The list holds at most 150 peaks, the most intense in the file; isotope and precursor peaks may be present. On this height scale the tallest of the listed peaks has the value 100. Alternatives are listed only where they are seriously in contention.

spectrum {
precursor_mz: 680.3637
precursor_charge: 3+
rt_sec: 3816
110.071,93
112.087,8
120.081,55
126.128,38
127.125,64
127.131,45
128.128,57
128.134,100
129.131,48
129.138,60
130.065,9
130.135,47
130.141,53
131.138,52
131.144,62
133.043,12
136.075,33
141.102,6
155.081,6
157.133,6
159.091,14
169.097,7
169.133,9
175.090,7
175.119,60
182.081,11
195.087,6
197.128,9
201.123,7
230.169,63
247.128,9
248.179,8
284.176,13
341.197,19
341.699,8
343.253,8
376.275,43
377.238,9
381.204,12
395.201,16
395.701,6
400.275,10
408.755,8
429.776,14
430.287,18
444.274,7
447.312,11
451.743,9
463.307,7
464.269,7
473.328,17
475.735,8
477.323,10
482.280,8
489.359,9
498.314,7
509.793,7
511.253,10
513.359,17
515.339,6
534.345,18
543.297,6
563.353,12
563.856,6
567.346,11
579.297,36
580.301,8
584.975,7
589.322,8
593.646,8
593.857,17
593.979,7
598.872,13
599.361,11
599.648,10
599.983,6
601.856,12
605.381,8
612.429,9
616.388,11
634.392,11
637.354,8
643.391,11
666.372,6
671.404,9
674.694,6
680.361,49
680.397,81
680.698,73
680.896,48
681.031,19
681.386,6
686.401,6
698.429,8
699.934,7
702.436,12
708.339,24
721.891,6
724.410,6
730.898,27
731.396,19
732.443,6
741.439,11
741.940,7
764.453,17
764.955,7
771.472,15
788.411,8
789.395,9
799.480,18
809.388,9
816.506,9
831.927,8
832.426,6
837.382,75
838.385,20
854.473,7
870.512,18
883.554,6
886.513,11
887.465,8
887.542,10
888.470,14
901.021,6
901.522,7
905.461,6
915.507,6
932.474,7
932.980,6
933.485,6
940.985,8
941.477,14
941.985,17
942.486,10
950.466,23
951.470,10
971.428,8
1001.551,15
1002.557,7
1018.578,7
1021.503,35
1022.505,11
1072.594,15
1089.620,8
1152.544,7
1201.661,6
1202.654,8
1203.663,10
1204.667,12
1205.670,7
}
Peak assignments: 175.119 -> y1, 515.339 -> y4, 616.388 -> y5, 816.506 -> y7, 408.755 -> y7²⁺, 887.542 -> y8, 444.274 -> y8²⁺, 1018.578 -> y9, 509.793 -> y9²⁺, 1089.620 -> y10, 601.856 -> y11²⁺, 666.372 -> y12²⁺, 730.898 -> y13²⁺, 788.411 -> y14²⁺, 831.927 -> y15²⁺, 377.238 -> b1, 464.269 -> b2, 579.297 -> b3, 708.339 -> b4, 837.382 -> b5, 950.466 -> b6, 1021.503 -> b7, 1152.544 -> b8, 498.314 -> y4-NH3, 599.361 -> y5-NH3, 698.429 -> y6-NH3, 799.480 -> y7-NH3, 870.512 -> y8-NH3, 1001.551 -> y9-NH3, 1072.594 -> y10-NH3, 721.891 -> y13-H2O²⁺, 809.388 -> a5, 680.361 -> precursor³⁺, 112.087 -> imm(R-NH3), 120.081 -> imm(F), 230.169 -> tag ion, 126.128 -> reporter ion, 127.125 -> reporter ion, 127.131 -> reporter ion, 128.128 -> reporter ion, 128.134 -> reporter ion, 129.131 -> reporter ion, 129.138 -> reporter ion, 130.135 -> reporter ion, 130.141 -> reporter ion, 131.138 -> reporter ion, 131.144 -> reporter ion, 580.301 -> b3 13C, 680.698 -> precursor³⁺ 13C, 681.031 -> precursor³⁺ 13C2, 731.396 -> y13²⁺ 13C, 832.426 -> y15²⁺ 13C, 838.385 -> b5 13C, 951.470 -> b6 13C, 1002.557 -> y9-NH3 13C, 1022.505 -> b7 13C
Top candidate: (+229.16)-FSN(+0.98)EEIAMATVTALRR (very high)
Modifications: a TMT 6/10/11-plex tag on the N-terminus and deamidation on N3 | Precursor error: -1.3 ppm | Bonds covered: 12 of 15 | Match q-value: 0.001 | Residues whose order the peaks leave open: T10-V11, A13-R15

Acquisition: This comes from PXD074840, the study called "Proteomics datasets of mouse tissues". Source species: Mus musculus. Sample details: strain: C57BL/6N; sex: male and female mixed in TMT set. Enzymatic digestion was performed using trypsin. Tandem mass spectra were obtained on Orbitrap Exploris 240 by means of HCD fragmentation.